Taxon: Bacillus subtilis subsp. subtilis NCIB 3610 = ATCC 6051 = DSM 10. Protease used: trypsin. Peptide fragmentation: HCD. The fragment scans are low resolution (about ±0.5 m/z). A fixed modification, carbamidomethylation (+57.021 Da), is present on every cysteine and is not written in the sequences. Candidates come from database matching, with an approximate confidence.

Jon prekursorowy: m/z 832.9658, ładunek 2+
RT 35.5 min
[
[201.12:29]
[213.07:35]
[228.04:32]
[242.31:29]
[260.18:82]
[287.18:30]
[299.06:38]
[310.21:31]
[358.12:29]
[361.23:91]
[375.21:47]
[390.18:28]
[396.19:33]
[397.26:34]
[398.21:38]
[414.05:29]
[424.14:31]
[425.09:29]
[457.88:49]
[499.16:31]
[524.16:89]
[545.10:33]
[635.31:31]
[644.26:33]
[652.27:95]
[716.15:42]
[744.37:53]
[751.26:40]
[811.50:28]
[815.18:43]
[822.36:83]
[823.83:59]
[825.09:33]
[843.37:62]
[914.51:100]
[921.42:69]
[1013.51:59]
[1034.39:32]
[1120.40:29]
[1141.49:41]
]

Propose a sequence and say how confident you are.
KASEGGTIVAVQYTIK (near certain, 99%)

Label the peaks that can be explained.
b_10+ (914.51); y_5+ (652.27); y_3+ (361.23); y_4+ (524.16); y_7+ (822.36); y_2+ (260.18); y_8+ (921.42); b_9+ (843.37); b_11+ (1013.51); parent-H2O++ (823.83); b_8+ (744.37); b_10++ (457.88); b_12+ (1141.49); y_6+ (751.26); b_4-H2O+ (398.21); y_9+ (1034.39); b_3+ (287.18); y_2-H2O+ (242.31)

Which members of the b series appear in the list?
b3, b8, b9, b10, b11 and b12.

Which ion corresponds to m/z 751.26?
The peak at m/z 751.26 is assigned to y_6+, which represents the last 6 residues (VQYTIK), charge 1+.